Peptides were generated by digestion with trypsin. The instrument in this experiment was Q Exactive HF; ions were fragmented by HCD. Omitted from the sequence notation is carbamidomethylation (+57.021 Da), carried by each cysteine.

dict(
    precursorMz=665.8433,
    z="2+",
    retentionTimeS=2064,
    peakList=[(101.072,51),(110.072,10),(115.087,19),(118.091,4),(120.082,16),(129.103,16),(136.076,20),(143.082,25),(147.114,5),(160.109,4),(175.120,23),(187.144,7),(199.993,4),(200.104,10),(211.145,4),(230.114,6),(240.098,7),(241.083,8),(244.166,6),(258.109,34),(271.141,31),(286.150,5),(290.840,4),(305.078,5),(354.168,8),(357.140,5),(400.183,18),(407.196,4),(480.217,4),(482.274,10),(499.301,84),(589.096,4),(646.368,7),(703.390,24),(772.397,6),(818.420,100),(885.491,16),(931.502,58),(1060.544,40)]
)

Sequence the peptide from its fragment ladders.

The precursor ion (m/z 665.8433, charge 2+) has a neutral mass of 1329.672 Da.

y ladder from the C-terminus, baseline water + proton = 19.018:
y1 175.120: +156.102 = R
y? 499.301: +324.181 = a stretch that the mass alone does not identify
y? 646.368: +147.067 = F
y? 703.390: +57.022 = G
y? 818.420: +115.030 = perhaps D
y? 931.502: +113.082 = L/I
y? 1060.544: +129.042 = E
Step from the last y ion to MH+: 270.14 = a gap, perhaps N + R

b ladder, read from the N-terminal end, beginning with a proton (1.007):
b2 143.082: +142.075 = perhaps A + A
b3 271.141: +128.059 = Q
b4 400.183: +129.042 = E

Putting the steps together: <142.075>QEL<115.030>GF<324.181>R. This is not a full sequence. Mass does not tell L from I, so L stands for either.

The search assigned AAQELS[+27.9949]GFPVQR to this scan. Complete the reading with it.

142.075 = AA (calculated 142.074)
115.030 = S[+27.9949] (calculated 115.027)
324.181 = PVQ (calculated 324.180)
Its calculated mass is 1329.668 Da, and the precursor gives 1329.672.

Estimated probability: 90%
Interpreted peaks: imm. Q = 101.072, a2 = 115.087, imm. F = 120.082, b2 = 143.082, y1 = 175.120, internal-AQ = 200.104, internal-QE-28 = 230.114, internal-QE-18 = 240.098, internal-QE = 258.109, b3 = 271.141, y2-17 = 286.150, b4 = 400.183, y4-17 = 482.274, y4 = 499.301, y5 = 646.368, y6 = 703.390, y7 = 818.420, y8 = 931.502, y9 = 1060.544